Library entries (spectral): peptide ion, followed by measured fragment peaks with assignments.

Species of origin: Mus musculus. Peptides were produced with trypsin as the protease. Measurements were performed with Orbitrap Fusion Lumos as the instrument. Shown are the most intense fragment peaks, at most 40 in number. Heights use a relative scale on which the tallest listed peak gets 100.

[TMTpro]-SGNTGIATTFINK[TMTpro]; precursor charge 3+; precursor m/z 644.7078
pic 110.07 intensité 10 | pic 120.08 intensité 19 Imm-F | pic 136.08 intensité 6 |
pic 159.09 intensité 5 | pic 175.12 intensité 5 | pic 185.09 intensité 8 |
pic 221.13 intensité 4 | pic 230.17 intensité 11 | pic 233.16 intensité 4 |
pic 238.12 intensité 7 | pic 305.21 intensité 16 cleaved tag | pic 323.22 intensité 13 |
pic 388.29 intensité 9 | pic 392.25 intensité 7 b1 | pic 418.30 intensité 6 |
pic 451.32 intensité 36 y1 | pic 453.25 intensité 3 | pic 475.32 intensité 3 |
pic 501.31 intensité 4 | pic 517.29 intensité 3 | pic 529.30 intensité 7 |
pic 548.34 intensité 5 y2-NH3 | pic 563.31 intensité 9 b3 | pic 565.36 intensité 45 y2 |
pic 646.35 intensité 17 b4-H2O | pic 664.36 intensité 7 b4 | pic 677.35 intensité 4 |
pic 678.45 intensité 23 y3 | pic 703.37 intensité 27 b5-H2O | pic 720.38 intensité 4 |
pic 721.38 intensité 100 b5 | pic 729.45 intensité 3 | pic 806.47 intensité 11 a6 |
pic 825.51 intensité 9 y4 | pic 834.46 intensité 35 b6 | pic 905.50 intensité 12 b7 |
pic 926.56 intensité 3 y5 | pic 1015.55 intensité 3 | pic 1071.57 intensité 6 |
pic 1089.58 intensité 8 b9-H2O
Confidence in the match: high

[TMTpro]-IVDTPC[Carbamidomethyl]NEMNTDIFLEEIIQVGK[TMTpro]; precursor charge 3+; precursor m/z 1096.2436
pic 110.07 intensité 14 | pic 120.08 intensité 28 Imm-F | pic 136.08 intensité 10 |
pic 138.05 intensité 16 | pic 175.12 intensité 18 | pic 197.13 intensité 13 |
pic 201.12 intensité 9 | pic 204.09 intensité 16 | pic 215.14 intensité 9 int. LE-CO |
pic 227.10 intensité 9 | pic 230.17 intensité 30 | pic 232.18 intensité 11 |
pic 233.16 intensité 11 int. IF-CO | pic 243.13 intensité 9 int. LE | pic 259.09 intensité 10 int. EE |
pic 261.16 intensité 13 int. IF | pic 305.21 intensité 28 cleaved tag | pic 323.22 intensité 13 |
pic 350.11 intensité 10 | pic 390.30 intensité 10 a1 | pic 418.30 intensité 43 b1 |
pic 451.32 intensité 83 y1 | pic 501.18 intensité 10 int. PC[Carbamidomethyl]NE | pic 508.34 intensité 100 y2 |
pic 517.37 intensité 24 b2 | pic 607.41 intensité 28 y3 | pic 617.31 intensité 40 |
pic 632.39 intensité 50 b3 | pic 733.44 intensité 87 b4 | pic 735.47 intensité 19 y4 |
pic 752.42 intensité 10 | pic 790.38 intensité 11 | pic 838.88 intensité 10 |
pic 848.55 intensité 20 y5 | pic 962.33 intensité 11 | pic 990.52 intensité 23 b6 |
pic 1104.56 intensité 18 b7 | pic 1233.61 intensité 34 b8 | pic 1364.65 intensité 23 b9 |
pic 1694.77 intensité 11 b12
Confidence in the match: high